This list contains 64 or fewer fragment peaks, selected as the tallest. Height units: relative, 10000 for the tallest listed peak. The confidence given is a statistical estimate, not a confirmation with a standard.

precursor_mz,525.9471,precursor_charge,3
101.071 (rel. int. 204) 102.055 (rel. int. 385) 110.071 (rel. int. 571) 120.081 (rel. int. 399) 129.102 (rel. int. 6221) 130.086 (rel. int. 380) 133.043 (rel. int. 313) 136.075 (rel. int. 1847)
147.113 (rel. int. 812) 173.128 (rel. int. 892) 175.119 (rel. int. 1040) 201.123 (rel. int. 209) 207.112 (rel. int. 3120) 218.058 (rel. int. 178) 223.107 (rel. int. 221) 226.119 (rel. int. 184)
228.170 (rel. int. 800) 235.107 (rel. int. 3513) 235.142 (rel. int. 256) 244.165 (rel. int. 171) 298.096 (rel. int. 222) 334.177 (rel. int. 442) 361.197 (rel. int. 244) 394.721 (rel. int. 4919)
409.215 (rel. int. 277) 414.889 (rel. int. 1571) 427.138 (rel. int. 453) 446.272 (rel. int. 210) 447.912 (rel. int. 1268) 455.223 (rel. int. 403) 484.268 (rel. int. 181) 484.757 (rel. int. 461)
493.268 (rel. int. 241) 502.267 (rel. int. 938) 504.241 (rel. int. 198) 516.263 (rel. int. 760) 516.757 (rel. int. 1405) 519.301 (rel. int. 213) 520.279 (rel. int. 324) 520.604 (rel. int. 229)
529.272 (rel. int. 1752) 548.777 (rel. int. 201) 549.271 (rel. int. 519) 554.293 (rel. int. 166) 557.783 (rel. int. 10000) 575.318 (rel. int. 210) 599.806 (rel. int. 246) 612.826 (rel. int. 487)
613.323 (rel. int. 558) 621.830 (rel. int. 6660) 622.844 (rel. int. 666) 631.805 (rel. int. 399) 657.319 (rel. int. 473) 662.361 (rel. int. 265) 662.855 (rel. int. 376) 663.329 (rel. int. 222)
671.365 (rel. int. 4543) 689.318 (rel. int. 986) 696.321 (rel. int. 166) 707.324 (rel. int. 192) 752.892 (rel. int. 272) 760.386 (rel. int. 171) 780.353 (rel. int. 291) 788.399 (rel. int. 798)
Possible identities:
1) AYVKGPGN[+0.9840]GRESAIR | 0.99
Modifications: deamidation on N8 | Chemical formula: C67H110N22O22 | Error: +1.9 ppm | Matched intensity: 69% | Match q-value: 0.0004 | Neutral mass: 1574.819 Da
Peak annotations: 102.055 [immonium E]; 136.075 [immonium Y]; 175.119 [y1+]; 207.112 [a2+]; 228.170 [internal-VK]; 235.107 [b2+]; 334.177 [b3+]; 394.721 [y7++]; 414.889 [y12+++]; 446.272 [y4+]; 447.912 [y13+++]; 502.267 [b5-NH3+]; 529.272 [y10++]; 548.777 [y11-H2O++]; 549.271 [y11-NH3++]; 557.783 [y11++]; 575.318 [y5+]; 612.826 [y12-H2O++]; 613.323 [y12-NH3++]; 621.830 [y12++]; 662.361 [y13-H2O++]; 662.855 [y13-NH3++]; 671.365 [y13++]; 752.892 [y14++]; 788.399 [b8+]

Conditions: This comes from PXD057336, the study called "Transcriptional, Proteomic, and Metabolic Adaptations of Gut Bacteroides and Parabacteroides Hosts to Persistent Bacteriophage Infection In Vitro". Digestion was done with trypsin. The mass spectrometer used was Orbitrap Exploris 480, with HCD as the fragmentation method.